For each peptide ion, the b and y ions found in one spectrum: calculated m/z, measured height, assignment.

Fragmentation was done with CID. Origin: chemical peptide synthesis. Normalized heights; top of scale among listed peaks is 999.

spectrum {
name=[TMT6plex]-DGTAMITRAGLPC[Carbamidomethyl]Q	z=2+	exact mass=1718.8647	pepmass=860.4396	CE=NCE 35
> 307.107/50 y2
> 345.197/450 b1
> 402.219/60 b2
> 404.160/569 y3
> 503.266/180 b3
> 517.244/60 y4
> 538.292/80 b8 2+
> 573.792/60 y10 2+
> 574.303/280 b4
> 602.321/210 b10 2+
> 645.302/270 y6
> 658.863/509 b11 2+
> 659.834/100 y12 2+
> 688.345/30 y13 2+
> 705.344/340 b5
> 707.390/250 b12 2+
> 787.405/999 b13 2+
> 801.404/130 y7
> 818.428/310 b6
> 902.451/270 y8
> 919.476/120 b7
> 1015.535/250 y9
> 1075.577/100 b8
> 1146.614/260 b9
> 1203.635/90 b10
> 1217.613/230 y11
> 1316.719/649 b11
> 1318.661/260 y12
> 1375.682/500 y13
}

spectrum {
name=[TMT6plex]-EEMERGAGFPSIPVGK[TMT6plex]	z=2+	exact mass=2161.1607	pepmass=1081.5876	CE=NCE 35
> 359.213/30 b1
> 376.276/120 y1
> 433.297/250 y2
> 488.255/60 b2
> 532.366/40 y3
> 545.263/20 b8 2+
> 601.361/10 y10 2+
> 618.798/10 b9 2+
> 619.296/30 b3
> 629.418/999 y4
> 667.324/20 b10 2+
> 707.922/180 y12 2+
> 710.840/30 b11 2+
> 742.502/70 y5
> 748.339/60 b4
> 767.382/90 b12 2+
> 772.443/10 y13 2+
> 815.908/50 b13 2+
> 829.534/60 y6
> 837.964/130 y14 2+
> 865.443/50 b14 2+
> 893.953/110 b15 2+
> 902.485/310 y15 2+
> 904.440/110 b5
> 926.587/430 y7
> 961.461/30 b6
> 1032.498/120 b7
> 1073.656/90 y8
> 1089.520/30 b8
> 1130.677/60 y9
> 1201.714/30 y10
> 1236.588/260 b9
> 1258.736/110 y11
> 1333.641/20 b10
> 1414.837/70 y12
> 1420.673/90 b11
> 1533.757/490 b12
> 1543.879/20 y13
> 1630.810/20 b13
> 1674.920/40 y14
> 1729.878/70 b14
> 1786.900/70 b15
> 1803.963/50 y15
}

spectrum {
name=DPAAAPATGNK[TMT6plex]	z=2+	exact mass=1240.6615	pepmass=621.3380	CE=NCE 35
> 284.124/70 b3
> 355.161/190 b4
> 376.276/20 y1
> 408.742/170 y6 2+
> 426.198/719 b5
> 444.261/110 y7 2+
> 479.780/20 y8 2+
> 490.319/50 y2
> 515.298/20 y9 2+
> 523.251/30 b6
> 547.340/110 y3
> 563.825/30 y10 2+
> 594.288/80 b7
> 648.388/50 y4
> 695.336/60 b8
> 719.425/20 y5
> 752.357/20 b9
> 816.478/999 y6
> 866.400/10 b10
> 887.515/220 y7
> 958.552/40 y8
}